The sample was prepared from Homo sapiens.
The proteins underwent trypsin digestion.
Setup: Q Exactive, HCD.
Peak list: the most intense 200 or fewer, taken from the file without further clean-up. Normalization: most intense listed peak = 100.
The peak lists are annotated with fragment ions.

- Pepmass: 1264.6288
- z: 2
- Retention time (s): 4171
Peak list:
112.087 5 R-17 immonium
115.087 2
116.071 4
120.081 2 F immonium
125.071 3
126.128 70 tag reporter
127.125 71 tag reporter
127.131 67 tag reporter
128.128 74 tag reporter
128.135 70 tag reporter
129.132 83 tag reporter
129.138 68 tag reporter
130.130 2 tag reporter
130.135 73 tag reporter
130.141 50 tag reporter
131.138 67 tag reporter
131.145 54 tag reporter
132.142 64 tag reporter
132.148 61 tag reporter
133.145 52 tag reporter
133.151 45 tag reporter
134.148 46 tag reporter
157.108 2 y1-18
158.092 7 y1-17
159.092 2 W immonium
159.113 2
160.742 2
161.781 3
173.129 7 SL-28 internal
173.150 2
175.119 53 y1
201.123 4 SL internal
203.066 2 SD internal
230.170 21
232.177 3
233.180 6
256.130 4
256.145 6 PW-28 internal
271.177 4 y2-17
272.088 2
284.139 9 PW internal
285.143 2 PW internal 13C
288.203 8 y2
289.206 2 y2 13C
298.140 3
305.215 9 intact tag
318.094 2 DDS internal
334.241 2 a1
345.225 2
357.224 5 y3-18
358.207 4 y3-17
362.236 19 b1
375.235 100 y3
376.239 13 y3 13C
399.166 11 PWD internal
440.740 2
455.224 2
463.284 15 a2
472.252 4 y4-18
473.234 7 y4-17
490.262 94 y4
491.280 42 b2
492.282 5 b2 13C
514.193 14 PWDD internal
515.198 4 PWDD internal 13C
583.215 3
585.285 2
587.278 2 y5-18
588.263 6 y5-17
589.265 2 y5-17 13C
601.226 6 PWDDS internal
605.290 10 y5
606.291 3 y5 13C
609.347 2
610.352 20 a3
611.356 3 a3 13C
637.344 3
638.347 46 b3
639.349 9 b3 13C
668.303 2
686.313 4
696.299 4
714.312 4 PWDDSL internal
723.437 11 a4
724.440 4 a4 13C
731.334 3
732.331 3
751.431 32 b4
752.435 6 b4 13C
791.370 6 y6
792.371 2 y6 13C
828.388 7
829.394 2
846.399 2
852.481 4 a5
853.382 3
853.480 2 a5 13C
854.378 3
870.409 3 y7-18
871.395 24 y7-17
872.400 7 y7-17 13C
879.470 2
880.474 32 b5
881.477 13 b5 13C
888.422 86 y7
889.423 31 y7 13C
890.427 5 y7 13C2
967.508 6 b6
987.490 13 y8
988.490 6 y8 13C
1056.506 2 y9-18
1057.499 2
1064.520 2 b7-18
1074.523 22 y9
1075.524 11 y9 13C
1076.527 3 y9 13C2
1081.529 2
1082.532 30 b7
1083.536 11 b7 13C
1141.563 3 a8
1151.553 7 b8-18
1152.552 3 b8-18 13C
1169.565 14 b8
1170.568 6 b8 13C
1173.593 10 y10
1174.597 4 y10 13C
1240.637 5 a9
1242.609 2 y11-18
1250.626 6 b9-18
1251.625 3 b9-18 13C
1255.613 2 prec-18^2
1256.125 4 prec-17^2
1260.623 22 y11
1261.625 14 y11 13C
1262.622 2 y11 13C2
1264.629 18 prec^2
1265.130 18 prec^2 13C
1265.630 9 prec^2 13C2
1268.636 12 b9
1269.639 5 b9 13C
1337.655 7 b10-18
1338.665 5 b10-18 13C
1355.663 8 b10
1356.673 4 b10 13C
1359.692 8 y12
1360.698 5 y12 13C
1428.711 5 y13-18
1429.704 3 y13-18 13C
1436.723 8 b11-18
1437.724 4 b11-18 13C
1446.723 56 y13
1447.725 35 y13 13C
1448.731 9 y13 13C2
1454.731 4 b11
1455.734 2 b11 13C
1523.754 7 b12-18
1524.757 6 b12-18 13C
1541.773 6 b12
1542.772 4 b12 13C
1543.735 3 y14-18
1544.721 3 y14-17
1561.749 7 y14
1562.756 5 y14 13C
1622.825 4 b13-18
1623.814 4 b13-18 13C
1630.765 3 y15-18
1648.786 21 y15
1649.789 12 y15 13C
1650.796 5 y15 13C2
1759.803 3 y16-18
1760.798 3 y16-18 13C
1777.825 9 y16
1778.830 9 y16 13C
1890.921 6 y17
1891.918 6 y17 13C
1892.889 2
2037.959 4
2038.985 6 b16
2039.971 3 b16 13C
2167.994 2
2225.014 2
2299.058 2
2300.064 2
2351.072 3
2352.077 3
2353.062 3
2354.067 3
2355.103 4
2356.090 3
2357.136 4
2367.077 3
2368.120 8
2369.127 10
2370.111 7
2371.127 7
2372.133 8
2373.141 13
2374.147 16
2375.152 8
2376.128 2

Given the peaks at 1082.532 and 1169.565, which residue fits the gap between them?
The gap comes to 87.033. The residue that fits is serine (S), residue mass 87.032.

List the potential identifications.
(tmtpro)-GEFLESDSVSVSVPWDDSLR
Reliability: confident, 99%